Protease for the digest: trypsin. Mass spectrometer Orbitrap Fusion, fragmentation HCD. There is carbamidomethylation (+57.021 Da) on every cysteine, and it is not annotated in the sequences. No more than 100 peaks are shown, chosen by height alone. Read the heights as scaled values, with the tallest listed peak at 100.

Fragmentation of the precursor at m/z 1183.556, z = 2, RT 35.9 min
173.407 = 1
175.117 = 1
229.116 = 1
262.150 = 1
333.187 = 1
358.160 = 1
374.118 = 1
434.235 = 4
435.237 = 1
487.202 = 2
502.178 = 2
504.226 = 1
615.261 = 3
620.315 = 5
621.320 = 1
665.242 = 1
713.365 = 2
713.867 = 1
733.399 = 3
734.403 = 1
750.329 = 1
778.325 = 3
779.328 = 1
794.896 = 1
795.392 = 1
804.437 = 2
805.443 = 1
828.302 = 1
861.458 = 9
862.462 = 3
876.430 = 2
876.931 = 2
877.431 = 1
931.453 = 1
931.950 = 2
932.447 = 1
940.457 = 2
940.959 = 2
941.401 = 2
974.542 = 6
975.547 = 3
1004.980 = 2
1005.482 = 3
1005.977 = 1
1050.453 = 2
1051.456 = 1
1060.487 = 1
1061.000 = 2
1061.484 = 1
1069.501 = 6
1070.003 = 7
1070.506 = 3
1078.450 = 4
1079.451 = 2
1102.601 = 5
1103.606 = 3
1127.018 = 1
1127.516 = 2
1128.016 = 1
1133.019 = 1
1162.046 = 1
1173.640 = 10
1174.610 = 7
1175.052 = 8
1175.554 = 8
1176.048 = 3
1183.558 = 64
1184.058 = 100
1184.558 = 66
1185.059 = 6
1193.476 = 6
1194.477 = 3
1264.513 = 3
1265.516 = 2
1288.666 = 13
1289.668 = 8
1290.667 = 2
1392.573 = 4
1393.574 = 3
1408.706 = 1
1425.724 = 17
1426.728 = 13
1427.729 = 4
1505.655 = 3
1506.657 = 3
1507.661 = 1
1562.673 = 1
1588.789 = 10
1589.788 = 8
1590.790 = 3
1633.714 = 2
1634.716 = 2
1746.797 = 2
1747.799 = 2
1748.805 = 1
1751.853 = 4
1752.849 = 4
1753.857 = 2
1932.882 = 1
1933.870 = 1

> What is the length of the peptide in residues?
20 amino acid residues.

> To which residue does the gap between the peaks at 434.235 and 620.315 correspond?
Spacing 186.080 -> tryptophan (W), residue mass 186.079.

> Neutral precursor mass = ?
2365.097 Da = 2 × (m/z − 1.00728).

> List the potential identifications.
IDEEQYYHDAQLGALWTASR
Assignment confidence: very high, 99%
Other possibilities: n/a

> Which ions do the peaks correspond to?
y_1 at 175.117, y_2 at 262.150, y_3 at 333.187, y_4 at 434.235, y_5 at 620.315, y_6 at 733.399, y_7 at 804.437, y_8 at 861.458, y_9 at 974.542, y_10 at 1102.601, y_11 at 1173.640, y_12 at 1288.666, y_13 at 1425.724, y_13++ at 713.365, y_14 at 1588.789, y_14++ at 794.896, y_15 at 1751.853, y_15++ at 876.430, y_16++ at 940.457, y_17++ at 1004.980, y_18++ at 1069.501, y_19++ at 1127.018, b_2 at 229.116, b_3 at 358.160, b_4 at 487.202, b_5 at 615.261, b_6 at 778.325, b_8 at 1078.450, b_9 at 1193.476, b_10 at 1264.513, b_11 at 1392.573, b_12 at 1505.655, b_13 at 1562.673, b_14 at 1633.714, b_15 at 1746.797, b_16 at 1932.882, y_13-NH3 at 1408.706, y_16-H2O++ at 931.453, y_16-NH3++ at 931.950, y_18-H2O++ at 1060.487, a_6 at 750.329, a_8 at 1050.453, prec-NH3++ at 1175.052, prec++ at 1183.558, internal-DEE at 374.118, internal-DEEQ at 502.178, y_4 isotope at 435.237, y_5 isotope at 621.320, y_13++ isotope at 713.867, y_6 isotope at 734.403, b_6 isotope at 779.328, y_14++ isotope at 795.392, y_7 isotope at 805.443, y_8 isotope at 862.462, y_15++ isotope at 876.931, y_15++ 2nd isotope at 877.431, y_16-NH3++ isotope at 932.447, y_16++ isotope at 940.959, y_9 isotope at 975.547, y_17++ isotope at 1005.482, y_17++ 2nd isotope at 1005.977, a_8 isotope at 1051.456, y_18++ isotope at 1070.003, y_18++ 2nd isotope at 1070.506, b_8 isotope at 1079.451, y_10 isotope at 1103.606, y_19++ isotope at 1127.516, y_19++ 2nd isotope at 1128.016, prec-NH3++ isotope at 1175.554, prec-NH3++ 2nd isotope at 1176.048, prec++ isotope at 1184.058, prec++ 2nd isotope at 1184.558, prec++ 3rd isotope at 1185.059, b_9 isotope at 1194.477, b_10 isotope at 1265.516, y_12 isotope at 1289.668, y_12 2nd isotope at 1290.667, b_11 isotope at 1393.574, y_13 isotope at 1426.728, y_13 2nd isotope at 1427.729, b_12 isotope at 1506.657, b_12 2nd isotope at 1507.661, y_14 isotope at 1589.788, y_14 2nd isotope at 1590.790, b_14 isotope at 1634.716, b_15 isotope at 1747.799, b_15 2nd isotope at 1748.805, y_15 isotope at 1752.849, y_15 2nd isotope at 1753.857, b_16 isotope at 1933.870

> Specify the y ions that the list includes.
y1, y2, y3, y4, y5, y6, y7, y8, y9, y10, y11, y12, y13, y14, y15, y16, y17, y18 and y19.

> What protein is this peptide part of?
Cytochrome aa3 subunit 3 (FEAC_24980, A0A0D8FRA8), residues 14 to 33.

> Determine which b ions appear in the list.
b2, b3, b4, b5, b6, b8, b9, b10, b11, b12, b13, b14, b15 and b16.